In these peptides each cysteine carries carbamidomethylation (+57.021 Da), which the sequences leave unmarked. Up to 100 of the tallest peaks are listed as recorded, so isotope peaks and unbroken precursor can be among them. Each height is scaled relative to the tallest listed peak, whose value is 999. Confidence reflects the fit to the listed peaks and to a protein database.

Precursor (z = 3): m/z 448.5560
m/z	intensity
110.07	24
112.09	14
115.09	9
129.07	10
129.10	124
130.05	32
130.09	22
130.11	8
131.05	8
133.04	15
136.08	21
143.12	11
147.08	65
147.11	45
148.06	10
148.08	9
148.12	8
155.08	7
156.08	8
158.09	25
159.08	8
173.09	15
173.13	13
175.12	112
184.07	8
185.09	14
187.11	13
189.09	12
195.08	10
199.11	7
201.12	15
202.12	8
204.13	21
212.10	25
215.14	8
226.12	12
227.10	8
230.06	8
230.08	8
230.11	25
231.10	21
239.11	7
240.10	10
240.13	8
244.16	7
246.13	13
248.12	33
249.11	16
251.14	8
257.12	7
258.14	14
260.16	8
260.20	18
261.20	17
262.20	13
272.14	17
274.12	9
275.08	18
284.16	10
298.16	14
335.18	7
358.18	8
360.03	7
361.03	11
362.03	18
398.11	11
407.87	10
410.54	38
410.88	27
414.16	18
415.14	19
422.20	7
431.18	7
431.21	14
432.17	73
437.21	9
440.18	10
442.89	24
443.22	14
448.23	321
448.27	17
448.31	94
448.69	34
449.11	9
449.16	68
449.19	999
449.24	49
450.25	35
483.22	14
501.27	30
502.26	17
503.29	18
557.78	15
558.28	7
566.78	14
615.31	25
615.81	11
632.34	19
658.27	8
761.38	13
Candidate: NPENKEEAERK
Reliability: very strong
Mods: none
Theoretical neutral mass: 1342.6477 Da
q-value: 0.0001
Measured neutral mass: 1342.646 Da
Fragment annotation:
129.10: y1-H2O
147.11: y1
410.54: y10+++
410.88: y10+++ 13C
212.10: b2
615.31: y10++
130.09: y1-NH3
632.34: y5
503.29: y4
502.26: y8++
557.78: y9-H2O++
112.09: imm R-NH3
566.78: y9++
761.38: y6
615.81: y10++ 13C
195.08: b2-NH3
130.11: y1-H2O 13C
148.12: y1 13C
558.28: y9-H2O++ 13C
335.18: y8+++

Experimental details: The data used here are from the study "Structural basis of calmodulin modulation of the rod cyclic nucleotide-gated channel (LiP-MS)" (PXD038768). Taxonomy: Bos taurus. The sample: material: rod outer segment membranes. The protein sample was treated with trypsin for digestion. Instrument = Orbitrap Exploris 480; fragmentation = HCD.